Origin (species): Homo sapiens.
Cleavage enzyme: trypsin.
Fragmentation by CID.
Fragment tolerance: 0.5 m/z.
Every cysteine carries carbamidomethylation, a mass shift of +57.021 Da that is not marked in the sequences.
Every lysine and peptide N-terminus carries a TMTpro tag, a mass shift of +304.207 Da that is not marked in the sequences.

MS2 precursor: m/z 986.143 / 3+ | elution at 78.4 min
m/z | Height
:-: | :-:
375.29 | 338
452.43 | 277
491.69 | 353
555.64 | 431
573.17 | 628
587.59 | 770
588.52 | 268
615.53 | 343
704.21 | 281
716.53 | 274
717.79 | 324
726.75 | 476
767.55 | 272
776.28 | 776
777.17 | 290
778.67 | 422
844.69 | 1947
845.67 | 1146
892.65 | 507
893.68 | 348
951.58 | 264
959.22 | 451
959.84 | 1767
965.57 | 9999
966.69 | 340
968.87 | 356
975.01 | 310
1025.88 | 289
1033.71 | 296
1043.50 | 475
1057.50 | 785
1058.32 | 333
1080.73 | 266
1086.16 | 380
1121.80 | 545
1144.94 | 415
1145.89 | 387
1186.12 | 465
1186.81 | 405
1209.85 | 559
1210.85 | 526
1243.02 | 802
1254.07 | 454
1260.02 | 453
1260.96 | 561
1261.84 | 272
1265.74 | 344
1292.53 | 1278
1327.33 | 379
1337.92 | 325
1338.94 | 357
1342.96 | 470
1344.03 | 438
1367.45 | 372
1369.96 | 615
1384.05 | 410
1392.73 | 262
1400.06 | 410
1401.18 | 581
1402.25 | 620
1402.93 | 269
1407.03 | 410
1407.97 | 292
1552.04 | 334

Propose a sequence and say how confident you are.
FYYNTSEQNVM(+15.99)DYHGAEIVSLR (prob. 0.99)

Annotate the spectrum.
452.43  b1
615.53  b2
704.21  y12++
716.53  y6
778.67  b3
844.69  y8
845.67  y8 M+1
892.65  b4
893.68  b4 M+1
965.57  a5
1080.73  b6
1209.85  b7
1210.85  b7 M+1
1337.92  b8

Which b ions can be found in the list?
b1, b2, b3, b4, b6, b7 and b8.

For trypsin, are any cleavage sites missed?
There are none.